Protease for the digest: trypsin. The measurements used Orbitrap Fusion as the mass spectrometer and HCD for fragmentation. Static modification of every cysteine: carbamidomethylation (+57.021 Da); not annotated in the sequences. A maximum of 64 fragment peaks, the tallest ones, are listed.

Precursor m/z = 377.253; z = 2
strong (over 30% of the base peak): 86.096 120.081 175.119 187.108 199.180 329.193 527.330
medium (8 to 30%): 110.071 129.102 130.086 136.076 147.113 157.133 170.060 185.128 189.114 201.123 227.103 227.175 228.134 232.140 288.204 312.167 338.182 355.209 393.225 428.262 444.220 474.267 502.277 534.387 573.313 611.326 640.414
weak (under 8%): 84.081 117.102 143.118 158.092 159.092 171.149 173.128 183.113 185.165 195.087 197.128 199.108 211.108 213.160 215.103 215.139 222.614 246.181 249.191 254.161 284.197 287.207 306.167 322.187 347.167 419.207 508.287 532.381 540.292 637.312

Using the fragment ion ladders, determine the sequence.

The precursor m/z of 377.253 at charge 2+ translates to a neutral mass of 752.491 Da.

y-ion ladder, read starting at the C-terminus, from H2O plus a proton (19.018):
y1 175.119: +156.101 = R
y2 232.140: +57.021 = G
y3 329.193: +97.053 = P
y4 428.262: +99.069 = V
y5 527.330: +99.068 = V
y6 640.414: +113.084 = L/I
Mass difference, last y ion to MH+: 113.08 = L/I

The sequence assigned to this spectrum is IIVVPGR, and its computed mass is 752.491 Da. The ladders do not distinguish L from I.

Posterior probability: 0.99
Identified fragments:
86.096,imm. L/I
527.330,y5
199.180,a2
175.119,y1
329.193,y3
232.140,y2
312.167,y3-NH3
428.262,y4
227.175,b2
640.414,y6
197.128,VP internal
158.092,y1-NH3
185.165,IV-CO internal
213.160,IV internal